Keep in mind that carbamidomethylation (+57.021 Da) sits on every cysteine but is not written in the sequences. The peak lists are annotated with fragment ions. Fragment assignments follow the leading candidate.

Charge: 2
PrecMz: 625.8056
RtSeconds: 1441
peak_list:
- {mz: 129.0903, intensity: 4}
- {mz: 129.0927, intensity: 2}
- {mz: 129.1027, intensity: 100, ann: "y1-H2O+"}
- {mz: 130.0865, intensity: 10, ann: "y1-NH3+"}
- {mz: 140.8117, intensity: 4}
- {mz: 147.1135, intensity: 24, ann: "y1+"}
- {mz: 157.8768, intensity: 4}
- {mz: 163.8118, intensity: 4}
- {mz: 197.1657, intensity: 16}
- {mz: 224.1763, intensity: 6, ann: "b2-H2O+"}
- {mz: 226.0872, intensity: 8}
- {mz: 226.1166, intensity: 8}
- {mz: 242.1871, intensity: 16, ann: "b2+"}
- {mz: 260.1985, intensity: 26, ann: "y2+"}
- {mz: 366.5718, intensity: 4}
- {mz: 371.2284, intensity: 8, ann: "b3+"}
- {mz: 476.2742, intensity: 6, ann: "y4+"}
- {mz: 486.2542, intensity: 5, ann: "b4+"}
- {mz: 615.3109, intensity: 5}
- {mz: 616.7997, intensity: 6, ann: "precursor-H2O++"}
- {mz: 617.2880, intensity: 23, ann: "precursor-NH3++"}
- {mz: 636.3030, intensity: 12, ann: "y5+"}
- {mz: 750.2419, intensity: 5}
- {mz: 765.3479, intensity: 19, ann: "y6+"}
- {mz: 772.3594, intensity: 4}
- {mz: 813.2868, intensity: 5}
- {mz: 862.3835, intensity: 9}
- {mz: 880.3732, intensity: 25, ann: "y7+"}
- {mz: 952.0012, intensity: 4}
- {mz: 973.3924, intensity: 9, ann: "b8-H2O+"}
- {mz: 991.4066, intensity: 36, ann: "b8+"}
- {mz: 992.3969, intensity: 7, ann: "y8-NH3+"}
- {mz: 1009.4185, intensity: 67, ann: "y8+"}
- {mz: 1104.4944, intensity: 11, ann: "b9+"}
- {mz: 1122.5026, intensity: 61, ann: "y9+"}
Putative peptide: KLEDECSELK
Estimated confidence: almost certain
Elemental formula: C51H87N13O21S
Precursor error: +8.5 ppm
Intensity explained: 85%
Backbone bonds with an ion: 8 of 9
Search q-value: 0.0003
Precursor neutral mass: 1249.597 Da

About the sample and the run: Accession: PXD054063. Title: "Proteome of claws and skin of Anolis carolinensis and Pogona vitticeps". Organisms in this study: Anolis carolinensis and Pogona vitticeps. Peptides were produced with trypsin as the protease. The instrument was Orbitrap Exploris 480, and the fragmentation method was HCD.